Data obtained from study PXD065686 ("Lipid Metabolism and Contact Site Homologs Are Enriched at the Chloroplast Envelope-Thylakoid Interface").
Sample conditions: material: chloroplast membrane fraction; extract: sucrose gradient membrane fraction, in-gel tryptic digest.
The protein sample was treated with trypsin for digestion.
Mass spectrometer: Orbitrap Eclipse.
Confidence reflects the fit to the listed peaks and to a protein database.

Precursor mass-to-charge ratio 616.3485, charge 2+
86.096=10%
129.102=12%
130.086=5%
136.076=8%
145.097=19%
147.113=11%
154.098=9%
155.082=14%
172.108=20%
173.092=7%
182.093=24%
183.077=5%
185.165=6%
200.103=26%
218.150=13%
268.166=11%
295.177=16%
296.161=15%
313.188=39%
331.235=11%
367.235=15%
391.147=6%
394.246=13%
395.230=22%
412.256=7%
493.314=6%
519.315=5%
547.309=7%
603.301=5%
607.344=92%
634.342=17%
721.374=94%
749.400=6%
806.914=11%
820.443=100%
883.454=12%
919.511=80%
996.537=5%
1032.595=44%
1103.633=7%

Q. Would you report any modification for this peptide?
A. No, none to report.

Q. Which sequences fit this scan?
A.
  QAIVVSSSEIAK [0.99]

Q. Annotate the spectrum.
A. 86.096: immonium L/I; 129.102: y1-18; 130.086: y1-17; 147.113: y1; 172.108: a2; 182.093: b2-18; 183.077: b2-17; 200.103: b2; 218.150: y2; 295.177: b3-18; 296.161: b3-17; 313.188: b3; 331.235: y3; 391.147: internal SSSE; 394.246: b4-18; 395.230: b4-17; 412.256: b4; 493.314: b5-18; 547.309: y5; 607.344: prec-18^2; 634.342: y6; 721.374: y7; 820.443: y8; 883.454: b9-18; 919.511: y9; 996.537: b10-18; 1032.595: y10; 1103.633: y11

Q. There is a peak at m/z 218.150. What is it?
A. Peak at m/z 218.150, assigned y2: the last 2 residues (AK), charge 1+.